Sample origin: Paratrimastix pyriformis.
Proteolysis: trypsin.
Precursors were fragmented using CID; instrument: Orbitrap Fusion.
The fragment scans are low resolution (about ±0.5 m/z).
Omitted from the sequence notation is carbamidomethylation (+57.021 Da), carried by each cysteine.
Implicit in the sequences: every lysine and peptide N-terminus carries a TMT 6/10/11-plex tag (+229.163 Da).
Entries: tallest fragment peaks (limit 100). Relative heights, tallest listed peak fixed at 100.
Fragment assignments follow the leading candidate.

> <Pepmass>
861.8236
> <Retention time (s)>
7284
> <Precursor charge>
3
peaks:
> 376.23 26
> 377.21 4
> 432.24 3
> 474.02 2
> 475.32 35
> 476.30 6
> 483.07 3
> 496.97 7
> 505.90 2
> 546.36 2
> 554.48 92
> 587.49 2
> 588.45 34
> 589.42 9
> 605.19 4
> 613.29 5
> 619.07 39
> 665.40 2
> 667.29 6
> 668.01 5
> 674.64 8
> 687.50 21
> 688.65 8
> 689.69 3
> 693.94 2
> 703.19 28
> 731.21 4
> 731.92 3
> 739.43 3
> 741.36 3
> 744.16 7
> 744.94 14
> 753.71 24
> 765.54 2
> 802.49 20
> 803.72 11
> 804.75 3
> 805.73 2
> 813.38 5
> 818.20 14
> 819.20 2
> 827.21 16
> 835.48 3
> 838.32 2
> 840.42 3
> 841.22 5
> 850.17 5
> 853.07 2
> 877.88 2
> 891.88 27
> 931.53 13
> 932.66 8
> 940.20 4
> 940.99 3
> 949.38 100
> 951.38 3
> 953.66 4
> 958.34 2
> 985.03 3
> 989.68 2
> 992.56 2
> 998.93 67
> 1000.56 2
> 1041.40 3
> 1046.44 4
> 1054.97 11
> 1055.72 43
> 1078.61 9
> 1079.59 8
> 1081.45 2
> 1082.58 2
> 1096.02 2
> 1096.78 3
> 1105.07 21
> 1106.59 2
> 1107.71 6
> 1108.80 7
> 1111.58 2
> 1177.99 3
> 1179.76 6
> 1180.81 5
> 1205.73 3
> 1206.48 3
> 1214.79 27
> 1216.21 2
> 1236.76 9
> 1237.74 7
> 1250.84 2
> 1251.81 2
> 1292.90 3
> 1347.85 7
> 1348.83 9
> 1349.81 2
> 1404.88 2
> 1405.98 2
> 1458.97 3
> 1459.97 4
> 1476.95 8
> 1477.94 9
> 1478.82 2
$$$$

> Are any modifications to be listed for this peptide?
No, there is none to report.

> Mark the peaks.
y1+	376.23
y2+	475.32
y3+	588.45
y4+	687.50
y5+	802.49
y6+	931.53
y7+	1078.61
y8+	1179.76
y10+	1347.85
b3++	432.24
b4+	992.56
b5+	1107.71
b5++	554.48
b6+	1236.76
b6++	619.07
b8+	1404.88
b8++	703.19
b9++	753.71
b10++	827.21
b11++	891.88
b12++	949.38
b13++	998.93
b14++	1054.97
b15++	1105.07
b10-H2O++	818.20
a3+	835.48
y1+ M+1	377.21
y2+ M+1	476.30
y3+ M+1	589.42
y4+ M+1	688.65
y6+ M+1	932.66
y8+ M+1	1180.81
b6+ M+1	1237.74
b8+ M+1	1405.98

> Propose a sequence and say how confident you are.
YKIEDEPATFEDVLVK, probability 0.99

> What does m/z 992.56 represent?
The peak at m/z 992.56 is assigned to b4+, which represents the first 4 residues (YKIE), charge 1+.

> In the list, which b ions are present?
b3, b4, b5, b6, b8, b9, b10, b11, b12, b13, b14 and b15.

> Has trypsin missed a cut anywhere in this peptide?
Yes: after K2 (1 in all).

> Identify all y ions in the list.
y1, y2, y3, y4, y5, y6, y7, y8 and y10.